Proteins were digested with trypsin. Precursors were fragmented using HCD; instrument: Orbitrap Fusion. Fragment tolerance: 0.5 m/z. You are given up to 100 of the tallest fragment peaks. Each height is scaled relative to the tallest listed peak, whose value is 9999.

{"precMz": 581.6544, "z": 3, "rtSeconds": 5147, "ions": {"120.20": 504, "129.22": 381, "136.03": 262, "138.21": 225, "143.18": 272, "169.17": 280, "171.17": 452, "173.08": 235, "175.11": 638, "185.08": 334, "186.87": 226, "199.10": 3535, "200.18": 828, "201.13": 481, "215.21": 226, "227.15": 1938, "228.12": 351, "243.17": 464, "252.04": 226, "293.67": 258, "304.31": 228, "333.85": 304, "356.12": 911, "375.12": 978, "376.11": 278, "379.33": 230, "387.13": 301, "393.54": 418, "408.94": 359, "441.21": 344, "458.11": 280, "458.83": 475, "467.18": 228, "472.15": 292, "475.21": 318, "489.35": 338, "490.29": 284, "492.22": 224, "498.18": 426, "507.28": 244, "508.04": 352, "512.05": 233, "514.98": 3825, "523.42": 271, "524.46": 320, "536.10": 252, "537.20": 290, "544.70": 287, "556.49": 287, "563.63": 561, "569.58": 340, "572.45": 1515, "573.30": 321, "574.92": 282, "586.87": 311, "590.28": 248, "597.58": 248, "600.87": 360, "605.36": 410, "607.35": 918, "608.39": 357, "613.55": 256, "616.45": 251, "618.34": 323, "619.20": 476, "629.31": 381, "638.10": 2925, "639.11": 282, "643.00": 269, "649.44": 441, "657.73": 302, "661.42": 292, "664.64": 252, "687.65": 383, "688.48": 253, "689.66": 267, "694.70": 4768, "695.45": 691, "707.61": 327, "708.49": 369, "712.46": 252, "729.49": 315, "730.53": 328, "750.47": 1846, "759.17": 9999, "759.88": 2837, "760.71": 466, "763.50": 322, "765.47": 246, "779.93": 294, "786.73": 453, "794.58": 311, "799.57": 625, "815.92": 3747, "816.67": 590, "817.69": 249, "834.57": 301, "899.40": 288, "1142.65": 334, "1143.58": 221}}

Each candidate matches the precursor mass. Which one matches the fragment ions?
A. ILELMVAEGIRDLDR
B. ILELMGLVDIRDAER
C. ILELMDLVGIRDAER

Answer: C
Series b and y, matched ions: 11 for A, 13 for B and 16 for C.

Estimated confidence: near certain, 99%
What each peak is:
y1 175.11
y3 375.12
y9²⁺ 514.98
y10²⁺ 572.45
y11²⁺ 638.10
y12²⁺ 694.70
y14²⁺ 815.92
b2 227.15
b3 356.12
a2 199.10
y13²⁺ or y6 759.17
y3 M+1 376.11